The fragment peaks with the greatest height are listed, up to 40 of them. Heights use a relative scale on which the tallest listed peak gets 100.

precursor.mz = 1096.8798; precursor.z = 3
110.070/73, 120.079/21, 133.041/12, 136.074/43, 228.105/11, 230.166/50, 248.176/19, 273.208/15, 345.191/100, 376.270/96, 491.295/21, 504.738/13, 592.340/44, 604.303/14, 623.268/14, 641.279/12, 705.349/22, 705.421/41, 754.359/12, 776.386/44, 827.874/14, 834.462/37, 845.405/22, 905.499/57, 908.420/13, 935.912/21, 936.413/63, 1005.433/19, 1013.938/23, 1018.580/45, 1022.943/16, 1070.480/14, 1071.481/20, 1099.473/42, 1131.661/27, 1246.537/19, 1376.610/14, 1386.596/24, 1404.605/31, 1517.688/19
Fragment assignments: 110.070 -> H immonium, 120.079 -> F immonium, 133.041 -> C(cam) immonium, 136.074 -> Y immonium, 230.166 -> intact tag, 345.191 -> b(1), 376.270 -> y(1), 491.295 -> y(2), 592.340 -> y(3), 604.303 -> b(4), 705.349 -> b(5), 705.421 -> y(4), 776.386 -> b(6), 827.874 -> b(13)++, 834.462 -> y(5), 905.499 -> y(6), 908.420 -> a(7), 935.912 -> b(15)++, 936.413 -> b(7), 1013.938 -> b(17)-H2O++, 1018.580 -> y(7), 1022.943 -> b(17)++, 1070.480 -> b(18)-H2O++, 1071.481 -> a(8), 1099.473 -> b(8), 1131.661 -> y(8), 1246.537 -> b(9), 1376.610 -> a(11), 1386.596 -> b(11)-H2O, 1404.605 -> b(11), 1517.688 -> b(12)
Rank 1: [+229.1629]-N[+0.9840]GTTTAC[+57.0215]YFGTIHTDSSLILAEITDK[+229.1629]
Conf.: almost certain
Modifications: a TMT 6/10/11-plex tag on the N-terminus, deamidation on N1, carbamidomethylation on C7 and a TMT 6/10/11-plex tag on K26; Theoretical neutral mass: 3287.6637 Da; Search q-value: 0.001; Measured neutral mass: 3287.618 Da

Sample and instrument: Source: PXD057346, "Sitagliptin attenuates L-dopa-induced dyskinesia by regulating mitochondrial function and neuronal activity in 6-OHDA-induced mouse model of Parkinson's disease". The material is from Mus musculus. Recorded for this sample: run type: fraction series; material: striatum; mixed conditions: vehicle + L-dopa and sitagliptin + L-dopa; fraction: fraction 11. Proteins were subjected to digestion with trypsin. Precursors were fragmented using HCD; instrument: Orbitrap Exploris 240.